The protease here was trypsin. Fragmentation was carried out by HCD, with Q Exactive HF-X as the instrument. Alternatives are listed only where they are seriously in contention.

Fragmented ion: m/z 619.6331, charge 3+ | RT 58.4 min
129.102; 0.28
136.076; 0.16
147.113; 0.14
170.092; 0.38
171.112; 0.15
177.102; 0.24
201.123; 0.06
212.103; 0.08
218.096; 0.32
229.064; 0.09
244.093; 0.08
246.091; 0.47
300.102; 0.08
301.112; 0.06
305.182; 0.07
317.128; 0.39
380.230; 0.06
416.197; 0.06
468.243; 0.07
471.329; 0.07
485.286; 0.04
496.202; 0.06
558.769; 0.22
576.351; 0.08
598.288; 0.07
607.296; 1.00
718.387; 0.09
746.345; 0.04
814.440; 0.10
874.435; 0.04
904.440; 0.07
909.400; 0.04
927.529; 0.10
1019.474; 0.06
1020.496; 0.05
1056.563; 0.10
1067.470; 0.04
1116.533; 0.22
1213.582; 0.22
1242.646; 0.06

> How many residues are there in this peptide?
It contains 17 residues.

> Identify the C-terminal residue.
The residue is lysine (K).

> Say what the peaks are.
147.113 y1
305.182 y3
468.243 y4
718.387 y6
1019.474 y9
1116.533 y10
558.769 y10++
1213.582 y11
607.296 y11++
246.091 b2
317.128 b3
416.197 b4
129.102 y1-H2O
201.123 y2-NH3
598.288 y11-H2O++
229.064 b2-NH3
300.102 b3-NH3
218.096 a2
171.112 int(AV)
496.202 int(PPDAD)
136.076 imm Y

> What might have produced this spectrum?
NMAVLDPPDADHLYSAK
Estimated confidence: confident, 99%

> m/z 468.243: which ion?
m/z 468.243: y4, the last 4 residues (YSAK), charge 1+.

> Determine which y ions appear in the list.
y1, y3, y4, y6, y9, y10 and y11.

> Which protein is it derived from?
Cell division cycle and apoptosis regulator protein 1 (Ccar1, Q8CH18), residues 429 to 445.

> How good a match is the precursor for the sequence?
Calculated m/z 619.6331 implies an error of 0.0 ppm.